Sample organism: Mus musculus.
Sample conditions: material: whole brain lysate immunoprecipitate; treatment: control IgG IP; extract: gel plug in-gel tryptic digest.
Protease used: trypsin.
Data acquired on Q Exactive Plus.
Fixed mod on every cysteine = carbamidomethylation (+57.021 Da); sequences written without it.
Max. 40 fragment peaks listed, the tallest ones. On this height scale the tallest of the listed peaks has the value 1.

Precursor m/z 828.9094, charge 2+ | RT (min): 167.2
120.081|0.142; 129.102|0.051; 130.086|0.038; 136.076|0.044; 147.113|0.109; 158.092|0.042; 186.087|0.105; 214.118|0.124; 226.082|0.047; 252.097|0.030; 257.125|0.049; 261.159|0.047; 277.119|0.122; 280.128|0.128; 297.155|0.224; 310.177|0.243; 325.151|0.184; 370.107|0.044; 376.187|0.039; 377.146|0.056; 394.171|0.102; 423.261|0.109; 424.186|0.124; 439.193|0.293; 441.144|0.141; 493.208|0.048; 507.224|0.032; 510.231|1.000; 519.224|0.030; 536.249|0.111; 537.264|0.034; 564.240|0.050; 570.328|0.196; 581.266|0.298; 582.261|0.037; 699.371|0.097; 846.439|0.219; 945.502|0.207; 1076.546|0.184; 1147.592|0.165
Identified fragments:
120.081 → immonium F
129.102 → y1-H2O
130.086 → y1-NH3
136.076 → immonium Y
147.113 → y1
158.092 → NA-CO internal
186.087 → NA internal
214.118 → NV internal
226.082 → b2
257.125 → NAA internal
261.159 → FL internal
277.119 → FE internal
297.155 → a3
310.177 → y2
325.151 → b3
376.187 → VFE internal
423.261 → y3
424.186 → FEF internal
439.193 → b4
493.208 → b5-NH3
507.224 → MVFE internal
510.231 → b5
564.240 → b6-NH3
570.328 → y4
581.266 → b6
699.371 → y5
846.439 → y6
945.502 → y7
1076.546 → y8
1147.592 → y9
Best candidate: [-17.0265]-QNVNAAMVFEFLYK
Conf.: very high
Chemical formula: C78H113N17O21S
Theoretical neutral mass: 1655.8018 Da
Precursor error: +1.5 ppm
Backbone bonds with an ion: 12 of 13
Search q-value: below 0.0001
Source protein: AP-2 complex subunit mu (Ap2m1, P84091)
Measured neutral mass: 1655.804 Da
Order taken from the database: Q1-N2